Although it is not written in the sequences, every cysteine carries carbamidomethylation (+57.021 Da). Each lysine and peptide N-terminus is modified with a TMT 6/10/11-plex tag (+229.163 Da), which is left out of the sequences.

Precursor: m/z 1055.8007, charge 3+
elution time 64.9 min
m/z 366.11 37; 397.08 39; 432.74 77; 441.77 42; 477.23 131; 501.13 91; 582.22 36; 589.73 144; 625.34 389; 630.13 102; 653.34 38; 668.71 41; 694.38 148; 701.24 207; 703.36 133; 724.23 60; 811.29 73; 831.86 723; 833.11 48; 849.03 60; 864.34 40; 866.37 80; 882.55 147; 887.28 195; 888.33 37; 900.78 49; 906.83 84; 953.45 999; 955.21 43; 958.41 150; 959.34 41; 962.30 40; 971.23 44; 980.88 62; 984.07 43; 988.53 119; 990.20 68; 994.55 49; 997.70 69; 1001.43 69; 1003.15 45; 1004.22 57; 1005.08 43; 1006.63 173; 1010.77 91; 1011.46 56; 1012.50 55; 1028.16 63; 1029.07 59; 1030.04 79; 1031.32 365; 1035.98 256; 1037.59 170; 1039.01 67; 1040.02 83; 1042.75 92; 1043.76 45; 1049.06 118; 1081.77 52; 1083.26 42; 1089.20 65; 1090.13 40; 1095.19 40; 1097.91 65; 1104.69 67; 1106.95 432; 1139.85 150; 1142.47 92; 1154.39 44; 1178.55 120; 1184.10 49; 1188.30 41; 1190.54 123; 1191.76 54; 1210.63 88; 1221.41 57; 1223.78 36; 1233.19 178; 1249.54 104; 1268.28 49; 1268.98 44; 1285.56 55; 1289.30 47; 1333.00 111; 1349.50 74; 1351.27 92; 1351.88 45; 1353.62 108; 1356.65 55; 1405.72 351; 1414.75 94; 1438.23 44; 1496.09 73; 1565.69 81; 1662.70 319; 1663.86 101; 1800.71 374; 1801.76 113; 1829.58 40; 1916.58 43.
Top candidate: QSHAASAAPQASS(+79.97)PPDYTMAWAEYYR (fairly high)
PTMs: phosphorylation on S13; Chemical formula: C134[13C]4H199N35[15N]O46PS; Calculated mass: 3164.3902 Da; Backbone bonds with an ion: 21 of 25; From protein: Far upstream element-binding protein 3 (FUBP3, Q96I24); Organism: Homo sapiens; Observed mass: 3164.380 Da
What each peak is: 441.77 b7++, 477.23 b8++, 501.13 y3+, 582.22 b3+, 589.73 b10++, 625.34 b11++ or a4+, 630.13 y4+, 653.34 b4+, 701.24 y5+, 703.36 b13-H3PO4++, 724.23 b5+, 811.29 b6+, 831.86 y13++, 864.34 b7-H2O+, 866.37 y14-H3PO4++, 882.55 b7+, 887.28 y6+, 888.33 y6+ isotope, 953.45 b8+, 958.41 y7+, 959.34 y7+ isotope, 988.53 b17++, 990.20 b18-H3PO4++, 994.55 y16++, 1039.01 b18++, 1097.91 y18-H2O++, 1104.69 b19++, 1106.95 y18++, 1139.85 b20++, 1142.47 y19++, 1178.55 b10+, 1184.10 b21-H3PO4++, 1190.54 y9+, 1221.41 y21++, 1233.19 b21++, 1249.54 b11+, 1333.00 b23++, 1353.62 y10+, 1405.72 b24-H2O++ or b13-H3PO4+, 1414.75 b24++, 1496.09 b25++, 1565.69 y12+, 1662.70 y13+, 1663.86 y13+ isotope, 1829.58 y14+, 1916.58 y15+

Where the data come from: The sample analysed here came from Homo sapiens. Recorded for this sample: strain: HEK293T; material: cells; extract: phosphopeptide enrichment (Fe-NTA); fraction: 6. The protein sample was treated with trypsin for digestion. These are CID spectra acquired on Orbitrap Fusion Lumos. Low-resolution MS/MS; allow 0.5 m/z on fragment masses.